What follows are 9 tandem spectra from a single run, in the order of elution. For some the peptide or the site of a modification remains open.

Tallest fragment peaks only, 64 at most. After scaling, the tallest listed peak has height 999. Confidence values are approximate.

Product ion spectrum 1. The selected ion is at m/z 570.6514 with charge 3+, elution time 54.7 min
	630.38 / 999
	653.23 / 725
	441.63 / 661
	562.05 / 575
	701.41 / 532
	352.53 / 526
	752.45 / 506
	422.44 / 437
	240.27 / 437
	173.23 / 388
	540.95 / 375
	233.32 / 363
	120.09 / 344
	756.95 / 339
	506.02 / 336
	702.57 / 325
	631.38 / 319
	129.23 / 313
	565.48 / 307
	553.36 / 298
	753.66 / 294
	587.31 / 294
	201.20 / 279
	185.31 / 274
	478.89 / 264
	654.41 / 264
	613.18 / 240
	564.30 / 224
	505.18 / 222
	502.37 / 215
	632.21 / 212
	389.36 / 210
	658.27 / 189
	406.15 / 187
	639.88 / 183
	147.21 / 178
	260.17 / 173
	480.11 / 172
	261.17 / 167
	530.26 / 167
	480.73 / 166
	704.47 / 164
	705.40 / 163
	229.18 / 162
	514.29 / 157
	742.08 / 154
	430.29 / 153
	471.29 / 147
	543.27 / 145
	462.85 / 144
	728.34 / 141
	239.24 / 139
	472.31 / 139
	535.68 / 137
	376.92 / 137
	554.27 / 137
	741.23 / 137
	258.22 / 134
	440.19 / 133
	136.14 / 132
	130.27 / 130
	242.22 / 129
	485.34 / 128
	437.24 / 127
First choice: THLPGFVEQAGALK(+43.01)AK
How sure: 85%
Close rivals: something unlisted (confidence 15%)
Modifications: carbamylation on K14
Protein: Peroxiredoxin-5, mitochondrial (Prdx5, P99029)
Precursor neutral mass: 1708.932 Da
Peaks accounted for:
y6 630.38
b6 653.23
b8++ 441.63
y7 701.41
b7 752.45
b10++ 540.95
imm. F 120.09
b6 isotope 654.41
b9++ 505.18
y4 502.37
y3 389.36
y1 147.21
b2 239.24
b7++ 376.92

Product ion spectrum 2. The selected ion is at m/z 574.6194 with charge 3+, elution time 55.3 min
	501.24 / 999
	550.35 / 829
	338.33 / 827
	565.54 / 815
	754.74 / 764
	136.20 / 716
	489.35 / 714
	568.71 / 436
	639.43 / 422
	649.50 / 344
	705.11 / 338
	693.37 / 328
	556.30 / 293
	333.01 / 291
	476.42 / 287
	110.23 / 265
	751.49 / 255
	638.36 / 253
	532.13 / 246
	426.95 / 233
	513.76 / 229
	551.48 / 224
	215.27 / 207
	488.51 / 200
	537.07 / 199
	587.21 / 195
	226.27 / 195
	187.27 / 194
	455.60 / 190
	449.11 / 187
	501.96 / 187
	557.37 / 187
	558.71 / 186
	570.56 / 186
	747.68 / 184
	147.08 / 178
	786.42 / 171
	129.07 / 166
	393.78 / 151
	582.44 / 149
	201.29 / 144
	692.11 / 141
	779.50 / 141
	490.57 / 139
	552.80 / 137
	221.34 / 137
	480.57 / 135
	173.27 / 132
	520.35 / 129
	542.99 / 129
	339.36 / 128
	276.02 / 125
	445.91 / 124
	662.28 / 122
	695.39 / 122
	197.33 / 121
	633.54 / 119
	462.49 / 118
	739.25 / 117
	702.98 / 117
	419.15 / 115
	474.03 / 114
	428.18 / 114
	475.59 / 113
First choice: YGPQFTLQHVPDYR as its M+1 isotope
How sure: 75%
Close rivals: YGPQFTLQ(+0.98)HVPDYR (confidence 10%); YGPQ(+0.98)FTLQHVPDYR (confidence 5%)
Precursor neutral mass: 1720.836 Da (M+1 peak)
Peaks accounted for, taking the likeliest candidate:
y12+++ 501.24
y4 550.35
y2 338.33
imm. Y 136.20
parent-H2O+++ 568.71
y5 649.50
imm. H 110.23
y10++ 638.36
y4 isotope 551.48
b9++ 537.07
y6 786.42
y13++ 779.50
b2 221.34

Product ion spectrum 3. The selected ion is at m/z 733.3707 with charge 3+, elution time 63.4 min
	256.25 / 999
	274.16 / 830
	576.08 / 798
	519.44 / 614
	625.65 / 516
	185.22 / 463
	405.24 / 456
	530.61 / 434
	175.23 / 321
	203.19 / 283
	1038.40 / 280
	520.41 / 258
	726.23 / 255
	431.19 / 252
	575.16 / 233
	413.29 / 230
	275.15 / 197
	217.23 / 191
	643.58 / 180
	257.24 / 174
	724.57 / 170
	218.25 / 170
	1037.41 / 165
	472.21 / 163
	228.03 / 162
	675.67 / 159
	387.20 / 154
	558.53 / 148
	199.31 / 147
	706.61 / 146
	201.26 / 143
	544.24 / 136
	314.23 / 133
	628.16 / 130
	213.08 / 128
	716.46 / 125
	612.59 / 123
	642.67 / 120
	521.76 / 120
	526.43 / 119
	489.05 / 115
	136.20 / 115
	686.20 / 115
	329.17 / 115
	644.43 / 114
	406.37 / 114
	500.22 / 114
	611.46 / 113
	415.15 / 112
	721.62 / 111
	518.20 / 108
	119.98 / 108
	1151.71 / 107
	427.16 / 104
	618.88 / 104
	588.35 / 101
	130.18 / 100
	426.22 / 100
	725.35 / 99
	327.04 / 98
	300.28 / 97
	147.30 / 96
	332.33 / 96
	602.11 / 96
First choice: DSAMIDDTVVIPSHQVSALAK as its M+1 isotope
How sure: 35%
Close rivals: DSAMIDDTVVIPSHQ(+0.98)VSALAK (confidence 10%); something unlisted (confidence 55%)
Either deamidation, or the instrument picked a heavier isotope.
Precursor neutral mass: 2197.090 Da (M+1 peak)
Peaks accounted for, taking the likeliest candidate:
b3-H2O 256.25
b3 274.16
y11++ 576.08
y10++ 519.44
y12++ 625.65
b2-H2O 185.22
b4 405.24
a2 175.23
b2 203.19
y2 218.25
b4-H2O 387.20
y7 716.46
b4 isotope 406.37
y6 588.35
y1-NH3 130.18
y1 147.30

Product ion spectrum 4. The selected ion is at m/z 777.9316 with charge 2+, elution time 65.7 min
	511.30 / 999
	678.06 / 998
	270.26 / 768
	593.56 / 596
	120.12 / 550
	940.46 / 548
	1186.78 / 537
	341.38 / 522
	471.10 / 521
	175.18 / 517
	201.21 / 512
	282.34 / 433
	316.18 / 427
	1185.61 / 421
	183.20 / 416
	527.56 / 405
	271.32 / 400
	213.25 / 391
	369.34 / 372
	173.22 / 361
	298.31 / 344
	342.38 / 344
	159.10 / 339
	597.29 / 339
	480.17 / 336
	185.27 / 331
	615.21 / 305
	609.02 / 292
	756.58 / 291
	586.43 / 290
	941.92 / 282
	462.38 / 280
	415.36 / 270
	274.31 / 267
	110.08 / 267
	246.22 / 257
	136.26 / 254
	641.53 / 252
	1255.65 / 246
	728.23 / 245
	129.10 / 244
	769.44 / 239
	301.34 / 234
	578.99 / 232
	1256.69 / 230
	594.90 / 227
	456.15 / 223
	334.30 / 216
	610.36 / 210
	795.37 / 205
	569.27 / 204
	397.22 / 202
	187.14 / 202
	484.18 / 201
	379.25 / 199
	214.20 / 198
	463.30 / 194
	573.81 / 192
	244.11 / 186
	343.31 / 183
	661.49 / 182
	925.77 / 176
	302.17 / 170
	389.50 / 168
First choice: VTVN(+0.98)SLPGFQPIGPK
How sure: 98%
Modifications: deamidation on N4
Protein: Purkinje cell protein 2 (Pcp2, P12660)
Precursor neutral mass: 1553.849 Da
Peaks accounted for:
y5 511.30
y13++ 678.06
imm. F 120.12
y9 940.46
y9++ 471.10
b2 201.21
b2-H2O 183.20
y10++ 527.56
a2 173.22
b6-H2O 597.29
b6 615.21
b4 415.36
y12 1255.65
y1-H2O 129.10
y3 301.34
y12 isotope 1256.69
b4-H2O or y4-NH3 397.22
b5-H2O 484.18
y2 244.11

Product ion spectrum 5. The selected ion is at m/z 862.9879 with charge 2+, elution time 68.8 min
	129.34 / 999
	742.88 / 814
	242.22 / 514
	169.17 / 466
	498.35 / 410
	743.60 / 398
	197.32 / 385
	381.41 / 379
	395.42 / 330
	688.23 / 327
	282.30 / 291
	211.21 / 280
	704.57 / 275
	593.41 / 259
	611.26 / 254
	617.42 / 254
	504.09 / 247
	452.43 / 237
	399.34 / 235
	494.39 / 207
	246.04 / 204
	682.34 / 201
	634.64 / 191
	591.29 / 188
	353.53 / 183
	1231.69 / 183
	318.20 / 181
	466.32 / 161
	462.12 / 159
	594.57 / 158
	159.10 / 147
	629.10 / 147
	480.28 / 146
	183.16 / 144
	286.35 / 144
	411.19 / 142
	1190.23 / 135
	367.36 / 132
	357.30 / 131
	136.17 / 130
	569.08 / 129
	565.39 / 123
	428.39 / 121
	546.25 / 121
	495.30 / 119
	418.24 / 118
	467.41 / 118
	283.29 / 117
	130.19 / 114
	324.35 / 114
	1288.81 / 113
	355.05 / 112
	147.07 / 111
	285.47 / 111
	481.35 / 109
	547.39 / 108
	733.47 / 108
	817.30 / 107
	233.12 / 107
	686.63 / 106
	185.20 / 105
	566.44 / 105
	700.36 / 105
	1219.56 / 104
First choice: LPLAVVGSN(+0.98)TIIEVNGK
How sure: 35%
Close rivals: LPLAVVGSNTIIEVN(+0.98)GK (confidence 20%); something unlisted (confidence 45%)
Same sequence; the site is what is uncertain.
Precursor neutral mass: 1723.961 Da
Peaks accounted for, taking the likeliest candidate:
b4 395.42
b2 211.21
b6 593.41
y4-H2O 399.34
b5 494.39
y12 1231.69
y3 318.20
a5 466.32
a2 183.16
a4 367.36
a6 565.39
y5 546.25
b3 324.35
y1 147.07

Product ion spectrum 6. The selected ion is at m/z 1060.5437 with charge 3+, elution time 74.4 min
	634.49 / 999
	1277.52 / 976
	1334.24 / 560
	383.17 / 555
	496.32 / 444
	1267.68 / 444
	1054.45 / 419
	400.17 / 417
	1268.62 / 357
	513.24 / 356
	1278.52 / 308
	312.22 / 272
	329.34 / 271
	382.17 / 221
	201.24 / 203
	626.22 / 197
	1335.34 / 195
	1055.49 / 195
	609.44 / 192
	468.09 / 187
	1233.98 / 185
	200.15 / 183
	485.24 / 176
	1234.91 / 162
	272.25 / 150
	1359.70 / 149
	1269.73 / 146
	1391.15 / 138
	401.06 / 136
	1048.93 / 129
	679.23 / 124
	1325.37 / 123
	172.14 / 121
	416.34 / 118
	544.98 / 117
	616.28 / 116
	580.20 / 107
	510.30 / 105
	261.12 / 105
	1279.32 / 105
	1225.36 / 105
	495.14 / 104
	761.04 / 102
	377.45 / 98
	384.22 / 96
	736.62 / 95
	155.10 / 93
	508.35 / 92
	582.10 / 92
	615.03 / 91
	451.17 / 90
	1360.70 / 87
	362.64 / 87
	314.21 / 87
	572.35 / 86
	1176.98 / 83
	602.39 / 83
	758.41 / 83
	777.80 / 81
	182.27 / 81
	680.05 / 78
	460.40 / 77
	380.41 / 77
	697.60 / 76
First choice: QAEAILSN(+0.98)QEYTLAHLEPPDSLAAAEAGIR
How sure: 25%
Close rivals: QAEAILSNQ(+0.98)EYTLAHLEPPDSLAAAEAGIR (confidence 20%); QAEAILSNQEYTLAHLEPPDSLAAAEAGIR as its M+1 isotope (confidence 20%); something unlisted (confidence 35%)
Precursor neutral mass: 3178.609 Da
Peaks accounted for, taking the likeliest candidate:
y13++ 634.49
y24++ 1277.52
y25++ 1334.24
b4-NH3 383.17
b5-NH3 496.32
y13 1267.68
b4 400.17
y13 isotope 1268.62
b5 513.24
b4-H2O 382.17
b6 626.22
y23++ 1233.98
b2 200.15
a5 485.24
y26++ 1391.15
b4 isotope 401.06
a2 172.14
y4 416.34
y6 616.28
b4-NH3 isotope 384.22
y22++ 1176.98
y8 758.41

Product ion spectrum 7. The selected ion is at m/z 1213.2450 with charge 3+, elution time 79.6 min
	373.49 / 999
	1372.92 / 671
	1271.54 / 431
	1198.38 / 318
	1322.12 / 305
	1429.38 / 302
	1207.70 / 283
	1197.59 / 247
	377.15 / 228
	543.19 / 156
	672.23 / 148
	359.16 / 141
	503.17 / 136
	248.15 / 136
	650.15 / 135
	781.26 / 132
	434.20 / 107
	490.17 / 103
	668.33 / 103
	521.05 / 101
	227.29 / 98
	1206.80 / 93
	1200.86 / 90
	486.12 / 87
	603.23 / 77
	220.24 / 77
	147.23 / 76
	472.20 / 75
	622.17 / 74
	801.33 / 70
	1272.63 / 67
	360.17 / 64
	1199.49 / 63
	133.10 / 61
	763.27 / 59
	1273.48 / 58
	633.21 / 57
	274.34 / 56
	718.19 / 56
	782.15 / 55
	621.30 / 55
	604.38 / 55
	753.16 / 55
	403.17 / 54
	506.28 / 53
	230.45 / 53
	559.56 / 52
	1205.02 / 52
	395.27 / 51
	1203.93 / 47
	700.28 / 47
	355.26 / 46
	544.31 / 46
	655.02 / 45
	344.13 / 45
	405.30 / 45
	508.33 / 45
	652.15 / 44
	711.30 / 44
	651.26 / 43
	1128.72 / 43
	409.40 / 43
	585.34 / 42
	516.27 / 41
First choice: C(+57.02)SEGSFLLTTFPRPVTVEPMDQ(+0.98)LDDEEGLPEK
How sure: 45%
Close rivals: C(+57.02)SEGSFLLTTFPRPVTVEPMDQLDDEEGLPEK as its M+1 isotope (confidence 35%); something unlisted (confidence 20%)
Either deamidation, or the instrument picked a heavier isotope.
Precursor neutral mass: 3636.713 Da
Peaks accounted for, taking the likeliest candidate:
y3 373.49
y24++ 1372.92
y22++ 1271.54
y21++ 1198.38
y23++ 1322.12
y25++ 1429.38
b3 377.15
y5 543.19
y6 672.23
b3-H2O 359.16
b5-H2O 503.17
b2 248.15
b6-H2O 650.15
b7 781.26
b4 434.20
b6 668.33
b5 521.05
y4 486.12
y1 147.23
y7 801.33
a1 133.10
b7-H2O 763.27
b7 isotope 782.15
y3-H2O 355.26
y5 isotope 544.31
b6-H2O isotope 651.26
y9++ 516.27

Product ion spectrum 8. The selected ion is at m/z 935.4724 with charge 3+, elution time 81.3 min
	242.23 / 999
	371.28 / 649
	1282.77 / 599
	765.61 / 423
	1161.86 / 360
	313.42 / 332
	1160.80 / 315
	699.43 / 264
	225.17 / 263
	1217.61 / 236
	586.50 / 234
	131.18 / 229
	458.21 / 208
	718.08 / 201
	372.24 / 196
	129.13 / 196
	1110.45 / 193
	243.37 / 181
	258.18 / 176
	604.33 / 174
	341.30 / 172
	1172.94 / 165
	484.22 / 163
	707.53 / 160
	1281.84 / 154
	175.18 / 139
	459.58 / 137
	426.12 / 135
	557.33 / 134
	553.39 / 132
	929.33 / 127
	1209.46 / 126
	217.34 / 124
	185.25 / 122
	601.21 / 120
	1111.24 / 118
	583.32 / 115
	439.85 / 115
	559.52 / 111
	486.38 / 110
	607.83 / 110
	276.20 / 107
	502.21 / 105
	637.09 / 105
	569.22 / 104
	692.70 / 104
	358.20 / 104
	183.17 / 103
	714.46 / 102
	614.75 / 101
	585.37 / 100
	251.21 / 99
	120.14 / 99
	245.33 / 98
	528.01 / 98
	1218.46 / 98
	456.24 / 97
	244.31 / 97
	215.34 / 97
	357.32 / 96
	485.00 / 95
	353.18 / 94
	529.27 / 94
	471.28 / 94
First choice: LQELTGSEGQVFMENVTQLLQSSHK as its M+1 isotope
How sure: 60%
Close rivals: LQELTGSEGQVFMENVTQ(+0.98)LLQSSHK (confidence 15%); LQELTGSEGQVFMEN(+0.98)VTQLLQSSHK (confidence 10%); something unlisted (confidence 15%)
Protein: Anamorsin (Ciapin1, Q8WTY4)
Precursor neutral mass: 2803.395 Da (M+1 peak)
Peaks accounted for, taking the likeliest candidate:
b2 242.23
y3 or b3 371.28
y21++ 1160.80
y6 699.43
b2-NH3 225.17
y5 586.50
y4 458.21
y1-H2O 129.13
y20++ 1110.45
b4 484.22
y23++ 1281.84
parent-H2O+++ 929.33
y12++ or y18+++ 692.70
b5 585.37
imm. F 120.14
b3-H2O or y3-H2O 353.18

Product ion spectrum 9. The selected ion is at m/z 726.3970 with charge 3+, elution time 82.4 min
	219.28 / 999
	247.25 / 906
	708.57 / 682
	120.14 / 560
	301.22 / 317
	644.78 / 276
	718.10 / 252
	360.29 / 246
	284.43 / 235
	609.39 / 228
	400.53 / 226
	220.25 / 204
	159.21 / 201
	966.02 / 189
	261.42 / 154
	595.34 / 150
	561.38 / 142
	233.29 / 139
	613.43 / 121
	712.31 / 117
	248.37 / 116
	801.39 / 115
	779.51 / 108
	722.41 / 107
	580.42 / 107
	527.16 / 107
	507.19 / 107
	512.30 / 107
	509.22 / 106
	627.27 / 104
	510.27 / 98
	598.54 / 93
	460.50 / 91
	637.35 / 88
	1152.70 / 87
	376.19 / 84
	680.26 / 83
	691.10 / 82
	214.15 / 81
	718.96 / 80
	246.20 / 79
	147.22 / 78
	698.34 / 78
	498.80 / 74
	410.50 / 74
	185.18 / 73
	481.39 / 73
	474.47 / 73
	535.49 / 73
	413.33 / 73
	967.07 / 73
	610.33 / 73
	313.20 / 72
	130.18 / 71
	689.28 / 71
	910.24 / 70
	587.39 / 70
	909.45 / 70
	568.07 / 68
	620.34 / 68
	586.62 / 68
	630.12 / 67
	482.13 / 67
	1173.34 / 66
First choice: FVIFLDVK(+43.01)HFSPEDLTVK
How sure: 90%
Modifications: carbamylation on K8
Protein: Alpha-crystallin A chain (Cryaa, P24622)
Precursor neutral mass: 2176.169 Da
Peaks accounted for:
a2 219.28
b2 247.25
imm. F 120.14
y16+++ or b16+++ 644.78
b3 360.29
y16++ 966.02
y7 801.39
y13++ 779.51
b4 507.19
y4 460.50
y2 246.20
y1 147.22
y1-NH3 130.18
b11++ 689.28
y15++ 909.45
b5 620.34

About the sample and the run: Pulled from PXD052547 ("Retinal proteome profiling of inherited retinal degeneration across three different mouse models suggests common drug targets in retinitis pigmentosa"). The biological source of the sample is Mus musculus. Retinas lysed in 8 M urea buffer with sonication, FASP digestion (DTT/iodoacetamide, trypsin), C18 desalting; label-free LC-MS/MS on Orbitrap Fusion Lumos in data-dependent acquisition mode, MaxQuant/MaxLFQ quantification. The sample: material: retina; genotype: RhoP23H/WT heterozygous; health: retinitis pigmentosa model (autosomal dominant). Proteins were cut into peptides with trypsin. Acquisition: HCD on Orbitrap Fusion Lumos. Fragment tolerance: 0.5 m/z.